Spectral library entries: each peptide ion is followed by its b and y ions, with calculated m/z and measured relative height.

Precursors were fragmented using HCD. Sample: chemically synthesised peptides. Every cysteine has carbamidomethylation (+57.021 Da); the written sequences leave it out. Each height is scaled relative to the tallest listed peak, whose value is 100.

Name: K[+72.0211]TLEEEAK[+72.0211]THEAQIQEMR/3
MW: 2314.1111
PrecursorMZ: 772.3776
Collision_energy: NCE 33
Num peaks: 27
175.119 23 y1
302.171 53 b2
306.159 34 y2
415.255 22 b3
435.202 12 y3
544.298 9 b4
563.261 26 y4
571.275 24 y9++
621.798 13 y10++
676.345 16 y5
721.856 19 y11++
757.375 43 y12++
804.403 24 y6
821.896 36 y13++
873.420 9 b7
875.440 69 y7
886.418 48 y14++
950.939 64 y15++
1004.483 55 y8
1005.487 20 b16++
1007.481 100 y16++
1058.005 53 y17++
1141.542 69 y9
1242.590 81 y10
1442.706 22 y11
1513.743 10 y12
1642.785 5 y13

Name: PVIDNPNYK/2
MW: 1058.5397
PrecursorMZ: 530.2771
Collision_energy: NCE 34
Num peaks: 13
147.113 8 y1
197.128 65 b2
310.176 12 y2
310.213 4 b3
424.219 5 y3
425.239 7 b4
521.272 58 y4
539.282 8 b5
635.315 34 y5
750.342 36 y6
863.426 100 y7
913.441 1 b8
962.494 39 y8

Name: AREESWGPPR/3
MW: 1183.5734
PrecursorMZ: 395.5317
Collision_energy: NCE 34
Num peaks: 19
175.119 39 y1
185.116 7 y3++
213.627 1 y4++
228.146 7 b2
243.619 1 b4++
272.172 34 y2
287.135 1 b5++
357.188 7 b3
369.224 35 y3
408.685 1 b7++
426.246 100 y4
457.212 1 b8++
479.225 1 y8++
486.231 30 b4
573.263 32 b5
612.325 9 y5
699.357 1 y6
759.342 1 b6
816.363 3 b7

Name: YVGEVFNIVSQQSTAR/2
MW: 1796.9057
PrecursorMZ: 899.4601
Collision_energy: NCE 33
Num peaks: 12
175.119 58 y1
263.139 27 b2
320.160 14 b3
562.294 25 y5
777.385 36 y7
876.453 77 y8
989.537 15 y9
1103.580 59 y10
1250.649 100 y11
1349.717 31 y12
1535.781 41 y14
1552.764 21 b14

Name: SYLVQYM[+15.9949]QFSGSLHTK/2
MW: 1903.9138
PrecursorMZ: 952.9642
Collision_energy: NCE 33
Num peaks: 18
147.113 6 y1
248.160 13 y2
251.103 100 b2
364.187 73 b3
385.219 21 y3
463.255 13 b4
498.303 7 y4
585.336 3 y5
591.314 3 b5
642.357 15 y6
729.389 20 y7
771.375 3 y13++
876.457 16 y8
1004.516 7 y9
1151.551 12 y10
1314.615 19 y11
1442.673 11 y12
1541.742 5 y13

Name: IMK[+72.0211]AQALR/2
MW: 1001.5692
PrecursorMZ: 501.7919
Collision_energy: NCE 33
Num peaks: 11
175.119 24 y1
245.132 6 b2
288.203 4 y2
359.240 8 y3
379.730 8 y6++
445.248 19 b3
445.250 19 y7++
487.299 19 y4
558.336 70 y5
758.452 100 y6
889.492 44 y7

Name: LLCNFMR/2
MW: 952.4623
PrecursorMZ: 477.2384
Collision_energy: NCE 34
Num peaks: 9
175.119 22 y1
227.175 6 b2
306.159 5 y2
364.154 2 y5++
387.206 2 b3
453.228 6 y3
567.271 26 y4
727.301 100 y5
840.385 29 y6

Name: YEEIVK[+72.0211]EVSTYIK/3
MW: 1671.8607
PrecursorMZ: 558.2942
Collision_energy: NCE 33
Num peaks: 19
147.113 27 y1
260.197 30 y2
293.113 62 b2
306.174 1 y5++
417.716 2 b6++
422.156 100 b3
423.260 21 y3
520.287 10 y8++
524.308 25 y4
535.240 55 b4
611.340 92 y5
634.308 26 b5
710.408 62 y6
834.424 7 b6
839.451 60 y7
963.467 5 b7
1039.567 15 y8
1062.535 2 b8
1138.635 2 y9

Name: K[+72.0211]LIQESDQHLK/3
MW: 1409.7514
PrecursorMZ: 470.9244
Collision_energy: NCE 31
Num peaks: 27
147.113 84 y1
199.132 2 y3++
260.197 19 y2
263.161 10 y4++
278.179 8 b4++
314.207 100 b2
320.674 11 y5++
364.190 14 y6++
386.216 17 b6++
397.256 23 y3
427.292 59 b3
428.712 19 y7++
492.741 34 y8++
507.759 5 b8++
525.314 24 y4
549.283 25 y9++
555.350 29 b4
605.825 19 y10++
640.341 41 y5
684.393 11 b5
727.373 52 y6
771.425 14 b6
856.416 63 y7
886.452 3 b7
984.474 7 y8
1014.510 2 b8
1097.559 4 y9

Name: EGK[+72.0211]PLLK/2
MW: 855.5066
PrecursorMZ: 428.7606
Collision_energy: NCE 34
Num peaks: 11
147.113 40 y1
187.071 1 b2
235.670 2 y4++
260.197 58 y2
335.729 3 y5++
373.281 16 y3
387.187 7 b3
470.334 100 y4
484.240 1 b4
670.450 4 y5
727.471 5 y6

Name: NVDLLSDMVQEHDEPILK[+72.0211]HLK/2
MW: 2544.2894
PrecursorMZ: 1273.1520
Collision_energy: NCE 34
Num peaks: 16
147.113 8 y1
214.119 69 b2
260.197 13 y2
329.146 100 b3
397.256 52 y3
442.230 36 b4
555.314 16 b5
597.372 24 y4
710.456 22 y5
757.373 18 b7
888.413 10 b8
920.593 43 y7
987.482 14 b9
1049.635 22 y8
1164.662 14 y9
1301.721 23 y10

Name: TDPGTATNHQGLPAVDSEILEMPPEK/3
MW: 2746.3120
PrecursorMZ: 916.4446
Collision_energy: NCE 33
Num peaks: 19
147.113 16 y1
187.108 7 y3++
217.082 17 b2
314.135 5 b3
371.156 5 b4
373.208 11 y3
470.261 100 y4
597.281 5 b12++
601.301 11 y5
730.344 12 y6
843.428 24 y7
956.512 11 y8
1085.555 8 y9
1172.587 7 y10
1193.555 12 b12
1217.600 11 y23++
1287.614 11 y11
1361.644 32 b14
1554.772 8 y14

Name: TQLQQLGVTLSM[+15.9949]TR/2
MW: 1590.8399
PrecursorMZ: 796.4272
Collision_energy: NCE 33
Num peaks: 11
175.119 60 y1
230.114 100 b2
343.198 30 b3
471.256 10 b4
510.234 22 y4
724.366 45 y6
823.434 11 y7
880.456 63 y8
993.540 42 y9
1121.598 39 y10
1249.657 16 y11